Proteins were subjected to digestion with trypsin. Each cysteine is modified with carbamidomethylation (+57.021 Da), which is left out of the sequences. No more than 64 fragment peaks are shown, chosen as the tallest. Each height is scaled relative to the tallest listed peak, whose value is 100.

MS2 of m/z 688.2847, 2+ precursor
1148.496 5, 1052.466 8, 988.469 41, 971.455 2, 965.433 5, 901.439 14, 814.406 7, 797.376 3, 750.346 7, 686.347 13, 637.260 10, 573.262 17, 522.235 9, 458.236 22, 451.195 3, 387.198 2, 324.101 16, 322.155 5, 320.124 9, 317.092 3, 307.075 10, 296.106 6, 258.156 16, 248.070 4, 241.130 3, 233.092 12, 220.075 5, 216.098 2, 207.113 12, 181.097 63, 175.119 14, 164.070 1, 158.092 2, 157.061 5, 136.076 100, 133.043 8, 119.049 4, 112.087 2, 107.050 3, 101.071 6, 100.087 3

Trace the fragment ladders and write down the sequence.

At charge 2+, a precursor m/z of 688.2847 gives a neutral mass of 1374.555 Da.

y series, read from the C-terminus, starting from water plus a proton (19.018):
y1 175.119: +156.101 = R
y2 322.155: +147.036 = M(+15.99)
y3 451.195: +129.040 = E
y4 522.235: +71.040 = A
y5 637.260: +115.025 = D
y6 750.346: +113.086 = L/I
y8 965.433: +215.087 = a mass that would fit N + T, or Q + S
y9 1052.466: +87.033 = S
Subtracting the last y ion from MH+: 323.10 = a mass that would fit C(+57.02) + Y

Combined: <gap 323.10>S<gap 215.087>LDAEM(ox)R. These steps give only the mass of each gap. Read L as L or I.

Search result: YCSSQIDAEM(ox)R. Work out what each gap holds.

YC(cam) weighs 323.094, for the gap of 323.10.
SQ weighs 215.091, for the gap of 215.087.
The whole peptide comes to 1374.554 Da, against 1374.555 measured.

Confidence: 99%
Labelled peaks: Imm-Q at 101.071 | Imm-R-NH3 at 112.087 | Imm-C(cam) at 133.043 | Imm-Y at 136.076 | y1-NH3 at 158.092 | y1 at 175.119 | y2-CH4SO at 258.156 | a2 at 296.106 | y2 at 322.155 | b2 at 324.101 | y3-CH4SO at 387.198 | y3 at 451.195 | y4-CH4SO at 458.236 | y4 at 522.235 | y5-CH4SO at 573.262 | y5 at 637.260 | y6-CH4SO at 686.347 | y6 at 750.346 | y7-CH4SO at 814.406 | y8-CH4SO at 901.439 | y8 at 965.433 | y9-CH4SO at 988.469 | y9 at 1052.466 | y10-CH4SO at 1148.496